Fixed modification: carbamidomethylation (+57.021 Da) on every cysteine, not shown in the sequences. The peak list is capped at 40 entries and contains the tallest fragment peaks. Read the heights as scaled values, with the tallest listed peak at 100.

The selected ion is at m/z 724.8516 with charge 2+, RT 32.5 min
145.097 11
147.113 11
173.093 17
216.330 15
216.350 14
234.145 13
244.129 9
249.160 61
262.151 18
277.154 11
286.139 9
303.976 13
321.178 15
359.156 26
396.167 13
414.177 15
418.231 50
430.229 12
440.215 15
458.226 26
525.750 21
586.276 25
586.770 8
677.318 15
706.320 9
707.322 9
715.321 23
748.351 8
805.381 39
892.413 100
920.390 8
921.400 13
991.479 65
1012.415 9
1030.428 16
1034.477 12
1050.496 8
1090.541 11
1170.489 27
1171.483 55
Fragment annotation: 262.151: y2; 677.318: y6; 748.351: y7; 805.381: y8; 892.413: y9; 991.479: y10; 1090.541: y11; 173.093: b2; 244.129: b3; 359.156: b4; 458.226: b5; 440.215: b5-H2O; 145.097: a2; 430.229: a5; 286.139: int(ADV)
Interpretation: TAADVVSGANSVDSR (confidence 0.99)
Monoisotopic mass: 1447.6903 Da
Intensity explained: 44%
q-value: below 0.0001
Species: Bos taurus
Measured neutral mass: 1447.689 Da
Order not fixed by the main ion series: T1-A2, N10-D13, S14-R15

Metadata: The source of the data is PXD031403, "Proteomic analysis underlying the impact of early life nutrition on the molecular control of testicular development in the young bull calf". Sample organism: Bos taurus. Conditions of this sample: material: testes parenchyma. The digestion used trypsin. Instrument = Q Exactive; fragmentation = HCD.